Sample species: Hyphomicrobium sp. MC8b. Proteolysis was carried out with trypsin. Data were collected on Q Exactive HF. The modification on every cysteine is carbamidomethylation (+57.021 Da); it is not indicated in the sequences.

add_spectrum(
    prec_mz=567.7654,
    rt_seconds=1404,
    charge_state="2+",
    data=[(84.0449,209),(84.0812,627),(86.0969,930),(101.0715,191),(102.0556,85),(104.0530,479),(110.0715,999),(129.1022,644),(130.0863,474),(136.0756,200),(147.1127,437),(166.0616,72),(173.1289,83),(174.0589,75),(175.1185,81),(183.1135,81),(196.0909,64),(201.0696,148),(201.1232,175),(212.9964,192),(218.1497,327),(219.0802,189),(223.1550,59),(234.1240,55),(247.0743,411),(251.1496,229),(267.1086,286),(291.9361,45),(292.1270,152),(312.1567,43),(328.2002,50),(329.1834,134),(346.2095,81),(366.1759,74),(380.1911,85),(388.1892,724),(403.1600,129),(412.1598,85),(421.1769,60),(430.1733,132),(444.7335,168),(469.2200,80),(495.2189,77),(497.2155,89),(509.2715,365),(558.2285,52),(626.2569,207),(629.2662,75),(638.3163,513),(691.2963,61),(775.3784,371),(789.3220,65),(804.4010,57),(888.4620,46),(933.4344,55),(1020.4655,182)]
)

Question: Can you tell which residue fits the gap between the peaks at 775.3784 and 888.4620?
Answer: Delta = 113.0836; match: leucine or isoleucine (L/I) (residue mass 113.0841).

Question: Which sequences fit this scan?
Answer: MDIHEYQAK
Estimated confidence: almost certain, 99%

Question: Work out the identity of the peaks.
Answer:
- 147.11: y(1)
- 218.15: y(2)
- 346.21: y(3)
- 509.27: y(4)
- 638.32: y(5)
- 775.38: y(6)
- 388.19: y(6)++
- 888.46: y(7)
- 444.73: y(7)++
- 247.07: b(2)
- 497.22: b(4)
- 626.26: b(5)
- 789.32: b(6)
- 129.10: y(1)-H2O
- 130.09: y(1)-NH3
- 201.12: y(2)-NH3
- 328.20: y(3)-H2O
- 329.18: y(3)-NH3
- 219.08: a(2)
- 469.22: a(4)
- 223.16: internal IH-CO
- 251.15: internal IH
- 267.11: internal HE
- 292.13: internal YQ
- 366.18: internal DIH
- 380.19: internal IHE
- 412.16: internal HEY-H2O
- 430.17: internal HEY
- 495.22: internal DIHE
- 558.23: internal HEYQ
- 84.04: immonium E-H2O
- 84.08: immonium K-NH3
- 86.10: immonium L/I
- 101.07: immonium Q
- 102.06: immonium E
- 104.05: immonium M
- 110.07: immonium H
- 136.08: immonium Y

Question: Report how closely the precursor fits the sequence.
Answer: The error is -1.1 ppm relative to the theoretical m/z of 567.7660.

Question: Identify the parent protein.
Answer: Succinate--CoA ligase [ADP-forming] subunit beta (sucC, A0A1I7NRW1, Hyphomicrobium facile), residues 1 to 9; the same sequence is also encoded elsewhere (other genes: 1).

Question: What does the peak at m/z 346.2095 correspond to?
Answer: The ion y(3) gives the peak at m/z 346.2095; it corresponds to the last 3 residues (QAK), charge 1+.